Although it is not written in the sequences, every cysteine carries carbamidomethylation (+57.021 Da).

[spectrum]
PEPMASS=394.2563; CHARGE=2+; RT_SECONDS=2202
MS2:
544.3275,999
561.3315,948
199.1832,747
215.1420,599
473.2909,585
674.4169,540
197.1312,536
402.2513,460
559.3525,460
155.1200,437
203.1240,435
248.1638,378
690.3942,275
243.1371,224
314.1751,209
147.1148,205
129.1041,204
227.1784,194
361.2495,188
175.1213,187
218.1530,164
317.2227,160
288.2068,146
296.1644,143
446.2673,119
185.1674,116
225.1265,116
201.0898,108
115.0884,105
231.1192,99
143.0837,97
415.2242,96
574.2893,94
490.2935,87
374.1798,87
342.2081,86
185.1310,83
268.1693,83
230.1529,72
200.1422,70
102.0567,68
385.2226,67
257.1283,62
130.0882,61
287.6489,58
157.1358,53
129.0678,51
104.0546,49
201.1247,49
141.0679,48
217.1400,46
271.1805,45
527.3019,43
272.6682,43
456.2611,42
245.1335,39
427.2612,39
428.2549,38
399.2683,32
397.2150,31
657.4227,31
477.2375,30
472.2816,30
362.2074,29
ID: ILAEITK
Est. probability: 99%
Other contenders: none
Monoisotopic mass: 786.4851 Da
Error: +16.4 ppm
Explained intensity: 35%
Bonds covered: 6 of 6
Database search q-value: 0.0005
Observed mass: 786.498 Da
Stretches of unproven order: none
Labelled peaks: E immonium at 102.06 | y1-H2O at 129.10 | y1-NH3 at 130.09 | y1 at 147.11 | a2 at 199.18 | b2 at 227.18 | y2-H2O at 230.15 | y2 at 248.16 | int LAE-H2O at 296.16 | int LAE at 314.18 | y3 at 361.25 | a4 at 399.27 | int AEIT at 415.22 | b4 at 427.26 | y4-H2O at 472.28 | y4 at 490.29 | y5 at 561.33 | y6 at 674.42
Further peaks fit a co-eluting peptide: VMIEVAK/2 at m/z 395.24, with y2 at 218.15 | b2 at 231.12 | y3 at 317.22 | y4 at 446.27 | y5 at 559.35 | y6 at 690.39

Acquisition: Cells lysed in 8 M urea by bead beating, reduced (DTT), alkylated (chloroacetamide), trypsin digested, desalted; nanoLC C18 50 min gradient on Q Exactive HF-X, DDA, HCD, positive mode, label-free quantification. The sample: material: bacterial cells; medium: meat simulation medium; time: exponential growth phase. Digestion was done with trypsin. Acquired on Q Exactive HF-X with HCD.